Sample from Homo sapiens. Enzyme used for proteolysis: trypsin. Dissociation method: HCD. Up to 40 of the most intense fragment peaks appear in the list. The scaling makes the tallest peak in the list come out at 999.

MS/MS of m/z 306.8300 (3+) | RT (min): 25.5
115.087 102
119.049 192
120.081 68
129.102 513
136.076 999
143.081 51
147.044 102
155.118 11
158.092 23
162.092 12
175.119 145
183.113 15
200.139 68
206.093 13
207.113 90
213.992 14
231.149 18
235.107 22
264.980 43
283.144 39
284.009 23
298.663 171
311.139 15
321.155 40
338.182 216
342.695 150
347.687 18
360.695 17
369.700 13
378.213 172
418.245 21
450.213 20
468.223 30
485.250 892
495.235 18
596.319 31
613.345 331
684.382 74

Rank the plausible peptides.
1. YAAKFYR - fairly confident, 90%

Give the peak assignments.
175.119 = y(1) | 338.182 = y(2) | 485.250 = y(3) | 613.345 = y(4) | 684.382 = y(5) | 342.695 = y(5)^2 | 378.213 = y(6)^2 | 235.107 = b(2) | 158.092 = y(1)-17 | 321.155 = y(2)-17 | 468.223 = y(3)-17 | 596.319 = y(4)-17 | 298.663 = y(4)-17^2 | 369.700 = y(6)-17^2 | 207.113 = a(2) | 115.087 = int AA-28 | 143.081 = int AA | 200.139 = int AK | 283.144 = int FY-28 | 311.139 = int FY | 418.245 = int AAKF | 120.081 = immonium F | 136.076 = immonium Y